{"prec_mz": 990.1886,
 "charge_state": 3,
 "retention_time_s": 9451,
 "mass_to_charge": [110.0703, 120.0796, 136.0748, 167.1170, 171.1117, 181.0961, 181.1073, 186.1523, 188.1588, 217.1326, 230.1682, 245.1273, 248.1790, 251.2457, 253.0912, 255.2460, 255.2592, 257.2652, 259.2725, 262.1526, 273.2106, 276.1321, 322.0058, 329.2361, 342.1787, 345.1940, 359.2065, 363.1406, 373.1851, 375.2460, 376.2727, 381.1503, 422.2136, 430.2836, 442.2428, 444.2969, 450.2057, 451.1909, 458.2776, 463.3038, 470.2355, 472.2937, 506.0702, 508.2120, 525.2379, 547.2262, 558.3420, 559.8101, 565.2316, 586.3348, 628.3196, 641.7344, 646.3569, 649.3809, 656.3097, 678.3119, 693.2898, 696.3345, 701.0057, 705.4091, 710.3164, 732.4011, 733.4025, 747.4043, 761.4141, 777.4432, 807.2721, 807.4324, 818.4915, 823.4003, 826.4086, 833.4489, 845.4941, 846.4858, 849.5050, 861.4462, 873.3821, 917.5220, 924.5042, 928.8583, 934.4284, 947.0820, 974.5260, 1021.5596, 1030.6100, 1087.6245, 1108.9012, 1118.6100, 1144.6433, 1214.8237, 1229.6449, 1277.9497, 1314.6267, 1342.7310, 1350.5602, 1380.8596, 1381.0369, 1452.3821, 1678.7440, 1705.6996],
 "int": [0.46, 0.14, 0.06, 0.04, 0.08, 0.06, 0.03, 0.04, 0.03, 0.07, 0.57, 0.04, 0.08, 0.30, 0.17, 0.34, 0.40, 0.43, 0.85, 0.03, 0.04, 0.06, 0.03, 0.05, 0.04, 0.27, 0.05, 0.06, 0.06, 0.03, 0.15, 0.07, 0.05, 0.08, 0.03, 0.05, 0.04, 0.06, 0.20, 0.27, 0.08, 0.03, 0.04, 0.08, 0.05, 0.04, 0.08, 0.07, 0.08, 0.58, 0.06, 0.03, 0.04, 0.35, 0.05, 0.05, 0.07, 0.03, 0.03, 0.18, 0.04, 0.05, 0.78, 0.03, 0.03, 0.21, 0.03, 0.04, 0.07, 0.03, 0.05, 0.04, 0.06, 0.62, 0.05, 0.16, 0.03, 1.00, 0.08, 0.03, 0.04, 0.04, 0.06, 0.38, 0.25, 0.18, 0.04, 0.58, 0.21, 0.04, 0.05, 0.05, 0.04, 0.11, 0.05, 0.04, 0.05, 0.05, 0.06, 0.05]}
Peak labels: {"110.0703": "imm(H)", "120.0796": "imm(F)", "171.1117": "int IG", "217.1326": "int PF-CO", "230.1682": "whole tag", "245.1273": "int PF", "253.0912": "int HD", "276.1321": "int QF", "342.1787": "int PPF", "345.1940": "b1+", "373.1851": "int PFQ", "376.2727": "y1+", "381.1503": "int HDQ", "430.2836": "a2+", "451.1909": "int PTHD", "458.2776": "b2+", "463.3038": "y2+", "470.2355": "int QPPF", "558.3420": "a3+", "559.8101": "y7++", "586.3348": "b3+", "649.3809": "y3+", "656.3097": "int PPFQW", "705.4091": "a4+", "733.4025": "b4+", "777.4432": "y4+", "818.4915": "a5+", "846.4858": "b5+", "917.5220": "b6+", "924.5042": "y5+", "1021.5596": "y6+", "1030.6100": "b7+", "1087.6245": "b8+", "1118.6100": "y7+", "1144.6433": "b9+", "1229.6449": "y8-NH3+"}
Call: (tmt)-DLQFIAIGGPTHDQQPPFQWSK(tmt) (very strong, 99%)
PTMs: a TMT 6/10/11-plex tag on the N-terminus and a TMT 6/10/11-plex tag on K22
Theoretical neutral mass: 2967.5649 Da
Mass error: -7.0 ppm
Matched intensity: 63%
Bonds covered: 16 of 21
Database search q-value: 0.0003
From protein: Phospholipase B-like (MGAL_10B035338, A0A8B6CT34)
Location: 458-479
Organism: Mytilus galloprovincialis
Order taken from the database: P10-Q15

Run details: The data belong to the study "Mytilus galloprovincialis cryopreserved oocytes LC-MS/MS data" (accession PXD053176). Taxon: Mytilus galloprovincialis. Conditions of this sample: material: oocytes; multiplexed conditions: seawater control, DMSO 1.5 M, ethylene glycol 1.5 M, each cryoprotectant with flash freezing or monitored slow freezing; fraction: 7. Proteolytic enzyme: trypsin. Instrument used: LTQ Orbitrap Elite.